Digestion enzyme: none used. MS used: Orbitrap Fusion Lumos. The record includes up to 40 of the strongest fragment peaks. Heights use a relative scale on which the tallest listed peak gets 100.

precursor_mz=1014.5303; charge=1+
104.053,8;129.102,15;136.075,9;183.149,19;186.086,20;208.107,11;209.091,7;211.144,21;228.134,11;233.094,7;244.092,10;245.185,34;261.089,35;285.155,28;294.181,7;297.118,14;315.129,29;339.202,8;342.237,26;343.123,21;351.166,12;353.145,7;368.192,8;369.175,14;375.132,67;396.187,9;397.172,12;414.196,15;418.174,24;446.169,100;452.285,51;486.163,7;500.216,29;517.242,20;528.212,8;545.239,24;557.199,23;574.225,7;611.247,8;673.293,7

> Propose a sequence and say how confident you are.
MENAVQPLL
Estimated confidence: very strong

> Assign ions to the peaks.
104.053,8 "imm(M)";129.102,15 "unassigned";136.075,9 "unassigned";183.149,19 "unassigned";186.086,20 "unassigned";208.107,11 "unassigned";209.091,7 "unassigned";211.144,21 "unassigned";228.134,11 "unassigned";233.094,7 "a2";244.092,10 "unassigned";245.185,34 "y2";261.089,35 "b2";285.155,28 "int NAV";294.181,7 "unassigned";297.118,14 "int ENA-H2O";315.129,29 "int ENA";339.202,8 "int QPL";342.237,26 "y3";343.123,21 "unassigned";351.166,12 "unassigned";353.145,7 "unassigned";368.192,8 "unassigned";369.175,14 "unassigned";375.132,67 "b3";396.187,9 "unassigned";397.172,12 "unassigned";414.196,15 "int ENAV";418.174,24 "a4";446.169,100 "b4";452.285,51 "y4-H2O";486.163,7 "unassigned";500.216,29 "unassigned";517.242,20 "a5";528.212,8 "b5-NH3";545.239,24 "b5";557.199,23 "unassigned";574.225,7 "unassigned";611.247,8 "unassigned";673.293,7 "b6"